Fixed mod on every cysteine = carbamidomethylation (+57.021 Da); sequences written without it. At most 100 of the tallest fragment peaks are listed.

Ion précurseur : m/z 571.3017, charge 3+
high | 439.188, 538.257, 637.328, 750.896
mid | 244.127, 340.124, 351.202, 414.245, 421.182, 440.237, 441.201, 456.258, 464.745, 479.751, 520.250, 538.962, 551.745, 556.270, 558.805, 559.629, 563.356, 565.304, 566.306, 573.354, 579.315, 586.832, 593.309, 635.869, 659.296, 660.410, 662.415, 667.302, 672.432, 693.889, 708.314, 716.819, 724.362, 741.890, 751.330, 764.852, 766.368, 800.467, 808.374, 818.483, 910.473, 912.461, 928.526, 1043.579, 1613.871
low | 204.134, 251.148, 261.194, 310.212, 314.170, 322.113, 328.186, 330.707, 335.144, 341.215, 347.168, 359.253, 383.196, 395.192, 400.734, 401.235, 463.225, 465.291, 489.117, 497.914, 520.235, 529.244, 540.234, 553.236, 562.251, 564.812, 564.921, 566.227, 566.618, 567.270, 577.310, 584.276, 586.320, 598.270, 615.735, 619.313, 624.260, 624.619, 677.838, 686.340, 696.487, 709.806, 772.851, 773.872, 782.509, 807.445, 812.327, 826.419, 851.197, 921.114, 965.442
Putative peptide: DHSVVVEQASPVLFGK [very high]
Modifications: none
Calculated monoisotopic mass: 1710.8941 Da
Mass error: -6.3 ppm
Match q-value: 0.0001
Protein: Glycoside hydrolase family 31 (Amuc_1008, B2UQU9)
Taxon: Akkermansia muciniphila
Measured neutral mass: 1710.883 Da
Order taken from the database: D1-S3, A9-S10, V12-L13, G15-K16
What each peak is: 204.134 y2 | 310.212 int(PVL) | 322.113 b3-H2O | 328.186 int(VVE) | 330.707 y6^2+ | 340.124 b3 | 351.202 y3 | 400.734 y8-H2O^2+ | 401.235 y8-NH3^2+ | 421.182 b4-H2O | 439.188 b4 | 520.250 b5-H2O | 538.257 b5 | 563.356 y5 | 565.304 parent-H2O^3+ | 579.315 y11-NH3^2+ | 619.313 b6-H2O | 637.328 b6 | 660.410 y6 | 766.368 b7 | 800.467 y8-H2O | 818.483 y8 | 928.526 y9-H2O

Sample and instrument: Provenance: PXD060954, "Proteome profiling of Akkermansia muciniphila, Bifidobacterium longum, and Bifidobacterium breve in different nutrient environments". Sample organism: Akkermansia muciniphila ATCC BAA-835. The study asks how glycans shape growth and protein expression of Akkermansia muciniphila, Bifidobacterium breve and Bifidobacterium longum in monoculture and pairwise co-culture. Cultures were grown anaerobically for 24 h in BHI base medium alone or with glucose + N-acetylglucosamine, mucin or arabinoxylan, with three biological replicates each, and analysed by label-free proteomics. Experimental condition: strain: ATCC BAA-835; treatment: monoculture; medium: BHI base medium; material: cell pellet; time: 24 h. The digestion used trypsin. The instrument in this experiment was timsTOF Pro.